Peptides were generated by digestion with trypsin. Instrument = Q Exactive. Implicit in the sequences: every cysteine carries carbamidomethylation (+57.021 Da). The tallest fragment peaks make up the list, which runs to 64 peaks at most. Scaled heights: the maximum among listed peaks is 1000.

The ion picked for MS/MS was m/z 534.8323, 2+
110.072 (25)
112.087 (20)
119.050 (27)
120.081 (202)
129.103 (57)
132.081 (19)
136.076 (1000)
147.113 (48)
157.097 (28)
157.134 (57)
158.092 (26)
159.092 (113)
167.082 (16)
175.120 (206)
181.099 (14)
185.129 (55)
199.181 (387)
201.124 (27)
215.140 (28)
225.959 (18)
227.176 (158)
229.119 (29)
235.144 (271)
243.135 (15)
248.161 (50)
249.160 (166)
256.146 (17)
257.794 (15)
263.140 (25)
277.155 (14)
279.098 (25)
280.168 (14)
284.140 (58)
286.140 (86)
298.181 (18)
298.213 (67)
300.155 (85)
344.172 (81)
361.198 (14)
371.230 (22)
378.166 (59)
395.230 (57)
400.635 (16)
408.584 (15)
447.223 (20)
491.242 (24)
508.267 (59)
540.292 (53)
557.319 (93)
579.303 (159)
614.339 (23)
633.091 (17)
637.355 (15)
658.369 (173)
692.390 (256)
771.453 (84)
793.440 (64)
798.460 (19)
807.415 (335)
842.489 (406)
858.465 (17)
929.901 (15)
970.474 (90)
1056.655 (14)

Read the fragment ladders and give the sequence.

Precursor m/z = 534.8323, charge = 2+, neutral mass = 1067.650 Da.

y series from the C-terminal end, starting value H2O + H+ (19.018):
y1 175.120: +156.102 = R
y(n) 557.319: +382.199 = a gap, left open
y(n) 658.369: +101.050 = T
y(n) 771.453: +113.084 = L/I
y(n) 842.489: +71.036 = A
The gap from the last y ion to the whole peptide (MH+) is 226.17, which corresponds to tentatively L/I + L/I

In the b series, reading runs from the N-terminus and begins at a proton (1.007):
b2 227.176: +226.169 = tentatively L/I + L/I
b3 298.213: +71.037 = A

From these steps alone: <226.169>ALT<382.199>R. I and L are not distinguished.

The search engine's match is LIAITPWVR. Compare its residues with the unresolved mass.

226.169 Da is LI, whose residues add up to 226.168.
382.199 Da is PWV, whose residues add up to 382.200.
The peptide's calculated mass is 1067.649 Da.

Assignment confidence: 0.95
Labelled peaks: 112.09 immonium R-NH3, 158.09 y1-NH3+, 159.09 immonium W, 175.12 y1+, 199.18 a2+, 227.18 b2+, 298.21 b3+, 540.29 y4-NH3+, 557.32 y4+, 658.37 y5+, 771.45 y6+, 842.49 y7+